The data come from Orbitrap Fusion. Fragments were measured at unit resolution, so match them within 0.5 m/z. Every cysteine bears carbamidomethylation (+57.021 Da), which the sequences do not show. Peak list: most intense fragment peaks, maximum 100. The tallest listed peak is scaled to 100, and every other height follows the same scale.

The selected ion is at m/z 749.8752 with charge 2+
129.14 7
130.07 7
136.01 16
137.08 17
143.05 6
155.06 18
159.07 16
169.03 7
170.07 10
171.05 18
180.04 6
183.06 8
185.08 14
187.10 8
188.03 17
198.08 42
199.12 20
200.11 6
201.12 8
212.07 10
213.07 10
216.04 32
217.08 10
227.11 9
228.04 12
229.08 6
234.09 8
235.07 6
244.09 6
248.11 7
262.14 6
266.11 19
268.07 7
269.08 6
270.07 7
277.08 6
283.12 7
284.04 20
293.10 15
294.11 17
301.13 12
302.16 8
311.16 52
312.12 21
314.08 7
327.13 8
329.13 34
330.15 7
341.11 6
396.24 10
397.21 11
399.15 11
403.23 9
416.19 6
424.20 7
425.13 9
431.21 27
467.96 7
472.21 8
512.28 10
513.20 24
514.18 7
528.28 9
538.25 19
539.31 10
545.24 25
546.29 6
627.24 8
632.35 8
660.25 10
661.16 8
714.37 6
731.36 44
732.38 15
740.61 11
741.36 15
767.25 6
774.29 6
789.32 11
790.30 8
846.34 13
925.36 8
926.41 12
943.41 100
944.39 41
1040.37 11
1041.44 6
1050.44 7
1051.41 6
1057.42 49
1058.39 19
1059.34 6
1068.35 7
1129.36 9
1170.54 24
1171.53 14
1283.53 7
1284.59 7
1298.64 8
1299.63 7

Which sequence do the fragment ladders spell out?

Since the precursor at m/z 749.8752 has charge 2+, its neutral mass is 1497.736 Da.

y ions: C-terminus first, starting mass water plus a proton (19.018):
y? 155.06: +136.04 = a gap, left open
y? 284.04: +128.98 = E
y? 431.21: +147.17 = F
y? 545.24: +114.03 = N
y? 731.36: +186.12 = W
y? 846.34: +114.98 = D
y? 943.41: +97.07 = P
y? 1057.42: +114.01 = N
y? 1170.54: +113.12 = L/I
y? 1283.53: +112.99 = L/I
From the last y ion to the whole peptide (MH+): 215.21 = tentatively K/Q + S, or N + T, order unknown

b ladder from the N-terminus, baseline proton = 1.007:
b2 216.04: +215.03 = tentatively K/Q + S, or N + T, order unknown
b3 329.13: +113.09 = L/I
b? 1068.35: +739.22 = a gap, left open
Whole peptide (MH+, less water) minus the last b ion: 412.38 = a gap, left open

Together the steps give <215.03>LLNPDWNFE<136.04>, with each open stretch written as its mass. Each L may be isoleucine.

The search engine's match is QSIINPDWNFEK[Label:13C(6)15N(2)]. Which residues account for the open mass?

The gap of 215.03 is QS, calculated 215.091.
The gap of 136.04 is K[Label:13C(6)15N(2)], calculated 136.109.
The peptide's calculated mass is 1497.734 Da.

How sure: secure, 99%
What each peak is: 137.08 -> y1-H2O, 155.06 -> y1, 159.07 -> immonium W, 188.03 -> a2, 198.08 -> b2-H2O, 216.04 -> b2, 266.11 -> y2-H2O, 284.04 -> y2, 301.13 -> a3, 311.16 -> b3-H2O, 329.13 -> b3, 424.20 -> b4-H2O, 425.13 -> b4-NH3, 431.21 -> y3, 472.21 -> y7²⁺, 528.28 -> a5, 538.25 -> b5-H2O, 545.24 -> y4, 546.29 -> y4 13C, 714.37 -> y5-NH3, 731.36 -> y5, 732.38 -> y5 13C, 846.34 -> y6, 925.36 -> y7-H2O, 926.41 -> y7-NH3 or a8, 943.41 -> y7, 944.39 -> y7 13C, 1040.37 -> y8-NH3, 1041.44 -> y8-NH3 13C, 1050.44 -> b9-H2O, 1057.42 -> y8, 1058.39 -> y8 13C, 1068.35 -> b9, 1170.54 -> y9, 1171.53 -> y9 13C, 1283.53 -> y10, 1284.59 -> y10 13C